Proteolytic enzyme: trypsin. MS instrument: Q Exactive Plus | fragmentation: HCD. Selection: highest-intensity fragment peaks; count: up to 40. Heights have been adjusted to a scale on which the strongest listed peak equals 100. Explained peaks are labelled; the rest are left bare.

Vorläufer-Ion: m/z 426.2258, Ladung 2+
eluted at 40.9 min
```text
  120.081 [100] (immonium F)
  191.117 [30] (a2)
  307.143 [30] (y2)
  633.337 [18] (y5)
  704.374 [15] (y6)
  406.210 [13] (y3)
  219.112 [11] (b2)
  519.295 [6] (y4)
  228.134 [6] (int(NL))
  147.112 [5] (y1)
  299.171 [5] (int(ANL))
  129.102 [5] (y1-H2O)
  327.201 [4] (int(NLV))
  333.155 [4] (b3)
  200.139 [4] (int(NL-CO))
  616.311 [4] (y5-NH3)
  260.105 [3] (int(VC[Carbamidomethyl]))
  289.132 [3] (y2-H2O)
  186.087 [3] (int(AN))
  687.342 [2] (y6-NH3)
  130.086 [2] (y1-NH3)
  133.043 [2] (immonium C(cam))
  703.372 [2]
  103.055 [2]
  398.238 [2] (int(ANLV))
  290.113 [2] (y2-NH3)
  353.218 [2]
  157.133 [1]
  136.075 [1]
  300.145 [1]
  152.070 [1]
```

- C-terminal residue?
  Lysine [K].

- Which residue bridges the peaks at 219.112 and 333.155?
  A gap of 114.043 fits asparagine (N), residue mass 114.043.

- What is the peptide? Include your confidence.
  FANLVC[Carbamidomethyl]K
Est. probability: 0.99

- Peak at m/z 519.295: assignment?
  Peak at m/z 519.295, assigned y4: the last 4 residues (LVCK), charge 1+.

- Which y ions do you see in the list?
  y1, y2, y3, y4, y5 and y6.